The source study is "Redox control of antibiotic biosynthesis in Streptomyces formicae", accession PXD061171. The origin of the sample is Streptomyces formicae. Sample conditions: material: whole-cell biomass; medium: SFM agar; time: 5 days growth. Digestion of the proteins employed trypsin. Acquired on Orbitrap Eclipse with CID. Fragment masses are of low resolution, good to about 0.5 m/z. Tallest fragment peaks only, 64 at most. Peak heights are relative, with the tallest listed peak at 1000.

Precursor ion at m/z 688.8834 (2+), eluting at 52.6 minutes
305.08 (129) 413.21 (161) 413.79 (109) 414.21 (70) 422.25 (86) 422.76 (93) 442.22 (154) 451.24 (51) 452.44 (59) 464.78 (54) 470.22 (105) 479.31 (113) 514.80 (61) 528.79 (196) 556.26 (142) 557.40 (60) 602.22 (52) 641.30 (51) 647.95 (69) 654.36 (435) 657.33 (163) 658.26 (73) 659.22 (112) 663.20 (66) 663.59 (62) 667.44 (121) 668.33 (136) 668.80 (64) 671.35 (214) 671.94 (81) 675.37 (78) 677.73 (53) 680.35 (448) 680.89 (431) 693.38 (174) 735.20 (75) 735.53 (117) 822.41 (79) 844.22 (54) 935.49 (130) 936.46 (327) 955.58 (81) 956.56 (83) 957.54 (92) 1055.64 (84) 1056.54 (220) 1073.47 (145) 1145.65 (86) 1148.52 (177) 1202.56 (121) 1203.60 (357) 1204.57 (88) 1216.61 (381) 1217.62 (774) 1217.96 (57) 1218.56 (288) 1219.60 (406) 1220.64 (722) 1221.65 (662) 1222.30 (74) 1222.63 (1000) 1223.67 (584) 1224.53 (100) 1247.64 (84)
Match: (+304.21)-HNEGTLVFR 95%
Theoretical neutral mass: 1375.7533 Da
Precursor mass error: -0.8 ppm
Share of listed intensity explained: 12%
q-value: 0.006
Protein's organism: Streptomyces formicae
Precursor neutral mass: 1375.752 Da
Order not shown by the fragments: E3-T5
Peak annotations: y(2)-NH3+ 305.08, b(5)++ 422.25, b(1)+ 442.22, b(2)+ 556.26, b(2)+ 13C 557.40, a(3)+ 657.33, b(3)-H2O+ 667.44, b(3)-NH3+ 668.33, y(6)-NH3+ 675.37, y(8)+ 935.49, b(6)+ 956.56, b(7)+ 1055.64, b(8)+ 1202.56